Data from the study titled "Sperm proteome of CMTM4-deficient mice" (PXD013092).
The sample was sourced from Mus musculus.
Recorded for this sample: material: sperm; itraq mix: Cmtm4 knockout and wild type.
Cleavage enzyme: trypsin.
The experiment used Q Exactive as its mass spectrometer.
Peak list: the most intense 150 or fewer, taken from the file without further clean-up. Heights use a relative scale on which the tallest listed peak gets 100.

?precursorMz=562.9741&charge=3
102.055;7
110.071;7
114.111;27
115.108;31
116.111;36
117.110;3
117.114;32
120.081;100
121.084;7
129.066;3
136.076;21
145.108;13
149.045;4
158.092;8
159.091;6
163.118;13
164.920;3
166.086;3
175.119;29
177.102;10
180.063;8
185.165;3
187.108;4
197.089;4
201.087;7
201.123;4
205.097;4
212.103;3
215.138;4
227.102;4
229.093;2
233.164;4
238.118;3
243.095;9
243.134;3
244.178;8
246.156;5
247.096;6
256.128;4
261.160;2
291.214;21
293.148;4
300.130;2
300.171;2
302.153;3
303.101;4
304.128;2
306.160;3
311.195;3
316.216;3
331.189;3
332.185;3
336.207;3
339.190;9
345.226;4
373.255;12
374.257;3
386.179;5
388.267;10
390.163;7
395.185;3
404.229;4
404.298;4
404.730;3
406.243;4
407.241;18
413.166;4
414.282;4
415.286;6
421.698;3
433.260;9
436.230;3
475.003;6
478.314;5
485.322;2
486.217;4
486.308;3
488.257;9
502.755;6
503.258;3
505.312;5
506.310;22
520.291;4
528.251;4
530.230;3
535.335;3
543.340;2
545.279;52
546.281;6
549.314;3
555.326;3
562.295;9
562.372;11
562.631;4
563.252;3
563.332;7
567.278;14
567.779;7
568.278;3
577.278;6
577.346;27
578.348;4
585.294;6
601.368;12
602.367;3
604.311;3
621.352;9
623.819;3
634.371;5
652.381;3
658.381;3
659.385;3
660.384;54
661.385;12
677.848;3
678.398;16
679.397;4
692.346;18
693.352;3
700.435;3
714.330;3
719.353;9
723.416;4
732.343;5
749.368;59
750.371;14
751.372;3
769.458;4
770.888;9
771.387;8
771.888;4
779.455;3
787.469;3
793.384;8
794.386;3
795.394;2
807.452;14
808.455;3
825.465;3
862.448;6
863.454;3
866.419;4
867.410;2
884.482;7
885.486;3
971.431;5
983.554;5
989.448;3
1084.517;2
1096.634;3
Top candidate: (itraq4)-VYVATFLGFGGNAAR (99%)
Mods: an iTRAQ 4-plex tag on the N-terminus
Calculated mass: 1685.9011 Da
Explained intensity: 57%
Bond coverage: 12 of 14
Observed mass: 1685.900 Da
Assignments:
ion	m/z
reporter	114.111
reporter	115.108
reporter	116.111
reporter	117.110
reporter	117.114
Imm-F	120.081
Imm-F iso1	121.084
Imm-Y	136.076
cleaved tag	145.108
y1-NH3	158.092
y1	175.119
GF-CO internal	177.102
GF internal	205.097
GGN internal	229.093
FL-CO internal	233.164
b1	244.178
y2	246.156
FL internal	261.160
GGNA internal	300.130
b2	407.241
a3	478.314
y5	488.257
b3	506.310
y6-NH3	528.251
y6	545.279
y6 iso1	546.281
b4	577.346
b4 iso1	578.348
b5-H2O	660.384
b5-H2O iso1	661.385
b5	678.398
b5 iso1	679.397
y7	692.346
y7 iso1	693.352
y8-NH3	732.343
y8	749.368
y8 iso1	750.371
y8 iso2	751.372
b6-H2O	807.452
b6-H2O iso1	808.455
b6	825.465
y9	862.448
y9 iso1	863.454